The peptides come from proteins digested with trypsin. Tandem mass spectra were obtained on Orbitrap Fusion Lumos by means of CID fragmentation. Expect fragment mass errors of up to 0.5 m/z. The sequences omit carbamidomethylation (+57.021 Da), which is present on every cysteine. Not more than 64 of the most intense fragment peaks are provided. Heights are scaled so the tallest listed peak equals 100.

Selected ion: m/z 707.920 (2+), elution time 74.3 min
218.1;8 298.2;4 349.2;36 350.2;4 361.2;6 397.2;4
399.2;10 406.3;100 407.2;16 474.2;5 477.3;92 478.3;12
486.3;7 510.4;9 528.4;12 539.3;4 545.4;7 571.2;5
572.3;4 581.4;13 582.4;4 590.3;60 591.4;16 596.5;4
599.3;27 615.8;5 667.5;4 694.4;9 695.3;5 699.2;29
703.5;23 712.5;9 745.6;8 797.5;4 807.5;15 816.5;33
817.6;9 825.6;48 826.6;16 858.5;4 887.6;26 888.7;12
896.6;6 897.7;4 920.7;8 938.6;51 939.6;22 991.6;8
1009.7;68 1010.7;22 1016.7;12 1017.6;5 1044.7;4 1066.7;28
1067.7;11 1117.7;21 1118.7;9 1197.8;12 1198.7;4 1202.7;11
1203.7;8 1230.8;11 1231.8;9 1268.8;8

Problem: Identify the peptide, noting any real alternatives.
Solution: AILTEALILAGMAK (prob. 99%)

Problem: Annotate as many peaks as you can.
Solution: {"218.1": "y2", "349.2": "y3", "406.3": "y4", "477.3": "y5", "590.3": "y6", "703.5": "y7", "816.5": "y8", "887.6": "y9", "1016.7": "y10", "1117.7": "y11", "1230.8": "y12", "615.8": "y12^2+", "298.2": "b3", "399.2": "b4", "528.4": "b5", "599.3": "b6", "712.5": "b7", "825.6": "b8", "938.6": "b9", "1009.7": "b10", "1066.7": "b11", "1197.8": "b12", "1268.8": "b13", "510.4": "b5-18", "581.4": "b6-18", "694.4": "b7-18", "807.5": "b8-18", "920.7": "b9-18", "991.6": "b10-18", "797.5": "a8", "699.2": "parent-18^2+", "350.2": "y3 isotope", "407.2": "y4 isotope", "478.3": "y5 isotope", "591.4": "y6 isotope", "695.3": "b7-18 isotope", "817.6": "y8 isotope", "826.6": "b8 isotope", "888.7": "y9 isotope", "939.6": "b9 isotope", "1010.7": "b10 isotope", "1017.6": "y10 isotope", "1067.7": "b11 isotope", "1118.7": "y11 isotope", "1198.7": "b12 isotope", "1231.8": "y12 isotope"}

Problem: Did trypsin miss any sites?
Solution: No, none.

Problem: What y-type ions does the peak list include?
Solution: y2, y3, y4, y5, y6, y7, y8, y9, y10, y11 and y12.